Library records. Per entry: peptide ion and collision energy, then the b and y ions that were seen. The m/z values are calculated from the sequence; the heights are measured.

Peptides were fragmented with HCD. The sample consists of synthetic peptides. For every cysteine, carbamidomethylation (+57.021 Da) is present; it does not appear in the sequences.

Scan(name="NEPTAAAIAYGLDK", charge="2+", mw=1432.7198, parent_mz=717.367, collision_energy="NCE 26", ions={147.1128: (1, "y1"), 244.0928: (20, "b2"), 262.1397: (2, "y2"), 341.1456: (2, "b3"), 375.2238: (1, "y3"), 432.2453: (4, "y4"), 442.1932: (1, "b4"), 496.7742: (1, "y10++"), 513.2303: (1, "b5"), 547.2980: (1, "y11++"), 584.2675: (2, "b6"), 595.3086: (6, "y5"), 595.8244: (100, "y12++"), 655.3046: (2, "b7"), 660.3457: (1, "y13++"), 666.3457: (11, "y6"), 768.3887: (1, "b8"), 779.4298: (9, "y7"), 839.4258: (1, "b9"), 850.4669: (13, "y8"), 921.5040: (12, "y9"), 992.5411: (11, "y10"), 1002.4891: (1, "b10"), 1059.5105: (1, "b11"), 1093.5887: (7, "y11"), 1190.6416: (33, "y12")})

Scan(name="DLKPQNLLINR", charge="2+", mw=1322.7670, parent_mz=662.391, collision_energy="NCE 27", ions={175.1190: (2, "y1"), 229.1183: (2, "b2"), 289.1619: (2, "y2"), 357.2133: (4, "b3"), 402.2459: (2, "y3"), 454.2660: (1, "b4"), 484.2878: (16, "y8++"), 515.3300: (3, "y4"), 548.3353: (30, "y9++"), 582.3246: (1, "b5"), 604.8773: (25, "y10++"), 628.4141: (2, "y5"), 696.3675: (1, "b6"), 742.4570: (3, "y6"), 809.4516: (1, "b7"), 870.5156: (2, "y7"), 922.5356: (1, "b8"), 967.5684: (100, "y8"), 1035.6198: (1, "b9"), 1095.6633: (2, "y9"), 1149.6626: (1, "b10")})

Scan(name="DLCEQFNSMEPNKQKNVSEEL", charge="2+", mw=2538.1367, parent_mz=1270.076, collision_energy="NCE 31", ions={229.1183: (22, "b2"), 261.1445: (9, "y2"), 389.1489: (73, "b3"), 477.2191: (16, "y4"), 518.1915: (57, "b4"), 646.2501: (53, "b5"), 690.3304: (18, "y6"), 793.3185: (65, "b6"), 818.4254: (51, "y7"), 907.3615: (18, "b7"), 946.4840: (19, "y8"), 947.4542: (17, "y16++"), 982.4355: (75, "b16++"), 994.3935: (23, "b8"), 1011.4835: (23, "y17++"), 1031.9697: (99, "b17++"), 1074.5790: (21, "y9"), 1075.4857: (30, "b18++"), 1076.0048: (25, "y18++"), 1125.4340: (14, "b9"), 1140.0070: (39, "b19++"), 1156.0201: (28, "y19++"), 1204.5283: (54, "b20++"), 1212.5621: (24, "y20++"), 1254.4766: (22, "b10"), 1285.6747: (100, "y11"), 1414.7173: (18, "y12")})

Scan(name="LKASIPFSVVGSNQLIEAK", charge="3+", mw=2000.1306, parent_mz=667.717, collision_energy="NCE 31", ions={147.1128: (14, "y1"), 218.1499: (25, "y2"), 242.1863: (1, "b2"), 305.6998: (4, "b6++"), 347.1925: (32, "y3"), 379.2340: (5, "b7++"), 400.2554: (3, "b4"), 408.2347: (2, "y7++"), 422.7500: (16, "b8++"), 451.7507: (2, "y8++"), 460.2766: (26, "y4"), 472.2842: (6, "b9++"), 480.2614: (2, "y9++"), 513.3395: (12, "b5"), 521.8184: (2, "b10++"), 529.7957: (12, "y10++"), 550.3292: (1, "b11++"), 573.3607: (15, "y5"), 610.3923: (2, "b6"), 701.4192: (8, "y6"), 714.8959: (3, "b14++"), 757.4607: (11, "b7"), 771.4379: (2, "b15++"), 815.4622: (12, "y7"), 844.4927: (36, "b8"), 902.4942: (22, "y8"), 943.5612: (40, "b9"), 959.5156: (100, "y9"), 1042.6295: (4, "b10"), 1058.5841: (34, "y10"), 1157.6525: (3, "y11"), 1244.6844: (2, "y12")})

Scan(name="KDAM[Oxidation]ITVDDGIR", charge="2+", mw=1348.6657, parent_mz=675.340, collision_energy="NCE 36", ions={175.1190: (26, "y1"), 244.1292: (14, "b2"), 288.2030: (1, "y2"), 315.1663: (9, "b3"), 345.2245: (100, "y3"), 460.2514: (50, "y4"), 462.2017: (4, "b4"), 575.2784: (19, "y5"), 575.2858: (19, "b5"), 674.3468: (24, "y6"), 676.3334: (2, "b6"), 775.3945: (81, "y7"), 775.4019: (81, "b7"), 888.4785: (50, "y8"), 890.4288: (4, "b8"), 1005.4557: (2, "b9"), 1035.5139: (5, "y9"), 1106.5510: (8, "y10"), 1221.5780: (8, "y11")})

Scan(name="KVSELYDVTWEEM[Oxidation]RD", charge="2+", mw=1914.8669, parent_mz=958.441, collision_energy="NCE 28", ions={228.1707: (27, "b2"), 315.2027: (24, "b3"), 437.1813: (30, "y3"), 557.3293: (60, "b5"), 566.2239: (28, "y4"), 695.2665: (47, "y5"), 720.3926: (52, "b6"), 835.4196: (100, "b7"), 881.3458: (78, "y6"), 891.9220: (60, "b14++"), 934.4880: (92, "b8"), 982.3935: (98, "y7"), 1081.4619: (70, "y8"), 1196.4888: (81, "y9"), 1359.5521: (60, "y10")})

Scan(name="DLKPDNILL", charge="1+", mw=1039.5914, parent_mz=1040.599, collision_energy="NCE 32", ions={357.2133: (12, "b3"), 454.2660: (14, "b4"), 569.2930: (21, "b5"), 683.3359: (23, "b6"), 684.3926: (100, "y6"), 796.4199: (58, "b7"), 812.4876: (47, "y7"), 909.5040: (31, "b8"), 925.5717: (15, "y8")})

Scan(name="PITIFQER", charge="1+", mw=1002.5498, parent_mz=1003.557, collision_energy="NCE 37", ions={175.1190: (45, "y1"), 211.1441: (44, "b2"), 304.1616: (7, "y2"), 312.1918: (100, "b3"), 425.2758: (15, "b4"), 432.2201: (10, "y3"), 579.2885: (6, "y4")})

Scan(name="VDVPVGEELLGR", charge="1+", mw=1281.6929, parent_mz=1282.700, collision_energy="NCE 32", ions={175.1190: (6, "y1"), 458.3085: (6, "y4"), 587.3511: (8, "y5"), 938.4829: (4, "b9"), 969.5364: (5, "y9"), 1051.5670: (5, "b10"), 1068.6047: (100, "y10")})

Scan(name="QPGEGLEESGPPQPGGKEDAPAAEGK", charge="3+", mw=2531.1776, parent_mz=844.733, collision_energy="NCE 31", ions={147.1128: (9, "y1"), 204.1343: (43, "y2"), 226.1186: (11, "b2"), 283.1401: (1, "b3"), 333.1768: (18, "y3"), 404.2140: (15, "y4"), 412.1827: (3, "b4"), 444.2089: (1, "y9++"), 508.2564: (3, "y10++"), 536.7671: (4, "y11++"), 572.3038: (43, "y6"), 582.2882: (3, "b6"), 613.8042: (100, "y13++"), 643.3409: (32, "y7"), 711.3308: (4, "b7"), 726.3599: (9, "y15++"), 758.3679: (10, "y8"), 774.8863: (61, "y16++"), 803.3970: (28, "y17++"), 823.3945: (10, "b17++"), 840.3734: (2, "b8"), 846.9130: (24, "y18++"), 887.4105: (13, "y9"), 911.4343: (19, "y19++"), 927.4054: (2, "b9"), 975.9556: (22, "y20++"), 984.4269: (10, "b10"), 1015.5055: (3, "y10"), 1032.4977: (6, "y21++"), 1061.0084: (10, "y22++"), 1072.5270: (5, "y11"), 1081.4796: (4, "b11"), 1125.5297: (2, "y23++"), 1129.5483: (7, "y12"), 1154.0404: (5, "y24++"), 1178.5323: (2, "b12"), 1202.5668: (2, "y25++"), 1226.6012: (61, "y13"), 1306.5909: (3, "b13"), 1354.6598: (2, "y14"), 1451.7125: (10, "y15"), 1548.7653: (2, "y16")})

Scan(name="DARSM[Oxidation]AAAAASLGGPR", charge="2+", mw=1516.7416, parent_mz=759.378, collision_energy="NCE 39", ions={175.1190: (40, "y1"), 187.0713: (52, "b2"), 272.1717: (23, "y2"), 329.1932: (22, "y3"), 343.1725: (63, "b3"), 386.2146: (38, "y4"), 395.6793: (8, "b8++"), 430.2045: (15, "b4"), 431.1978: (6, "b9++"), 471.2618: (2, "y11++"), 499.2987: (24, "y5"), 586.3307: (28, "y6"), 595.2852: (5, "b13++"), 657.3679: (42, "y7"), 666.3461: (3, "y14++"), 701.8646: (23, "y15++"), 728.4050: (69, "y8"), 790.3512: (8, "b8"), 799.4421: (87, "y9"), 861.3883: (4, "b9"), 870.4792: (99, "y10"), 932.4254: (3, "b10"), 941.5163: (100, "y11"), 1019.4575: (6, "b11"), 1175.5837: (3, "y13"), 1189.5630: (2, "b13")})

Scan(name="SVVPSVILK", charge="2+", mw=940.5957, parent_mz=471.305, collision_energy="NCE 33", ions={147.1128: (6, "y1"), 187.1077: (91, "b2"), 260.1969: (9, "y2"), 286.1761: (6, "b3"), 328.7207: (36, "y6++"), 373.2809: (12, "y3"), 378.2549: (3, "y7++"), 383.2289: (7, "b4"), 472.3493: (6, "y4"), 559.3813: (12, "y5"), 656.4341: (100, "y6"), 755.5026: (32, "y7")})